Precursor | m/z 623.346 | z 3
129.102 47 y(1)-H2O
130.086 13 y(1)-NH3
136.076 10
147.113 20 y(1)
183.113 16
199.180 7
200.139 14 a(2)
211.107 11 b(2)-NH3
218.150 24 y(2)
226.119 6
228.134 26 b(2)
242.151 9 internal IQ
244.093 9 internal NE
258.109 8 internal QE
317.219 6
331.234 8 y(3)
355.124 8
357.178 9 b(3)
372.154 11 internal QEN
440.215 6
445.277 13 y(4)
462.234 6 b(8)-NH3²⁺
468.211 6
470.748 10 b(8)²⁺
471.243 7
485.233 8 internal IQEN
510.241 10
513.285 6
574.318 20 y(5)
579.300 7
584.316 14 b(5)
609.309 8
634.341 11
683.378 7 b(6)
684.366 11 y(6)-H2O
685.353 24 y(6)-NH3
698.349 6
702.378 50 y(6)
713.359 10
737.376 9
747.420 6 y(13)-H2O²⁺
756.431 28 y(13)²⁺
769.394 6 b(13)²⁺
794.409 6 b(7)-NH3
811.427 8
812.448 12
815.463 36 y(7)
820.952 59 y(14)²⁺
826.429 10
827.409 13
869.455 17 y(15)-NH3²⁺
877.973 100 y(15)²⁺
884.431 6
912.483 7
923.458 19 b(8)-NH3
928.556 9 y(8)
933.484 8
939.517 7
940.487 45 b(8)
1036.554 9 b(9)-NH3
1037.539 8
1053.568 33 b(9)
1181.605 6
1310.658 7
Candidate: INEARVQELIQENLAK (99%)
Monoisotopic mass: 1867.0163 Da | Explained intensity: 76% | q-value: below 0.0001

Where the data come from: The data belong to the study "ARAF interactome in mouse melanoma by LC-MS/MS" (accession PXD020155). The sample was prepared from Mus musculus. Experimental condition: strain: NRAS-mutated mouse melanoma cells; material: cultured melanoma cells; medium: HAM F-12 with 10% fetal bovine serum; extract: anti-ARAF immunoprecipitation, on-bead tryptic digest. For digestion, trypsin was used. The peptide ions were fragmented by HCD; the mass spectrometer was Q Exactive HF-X.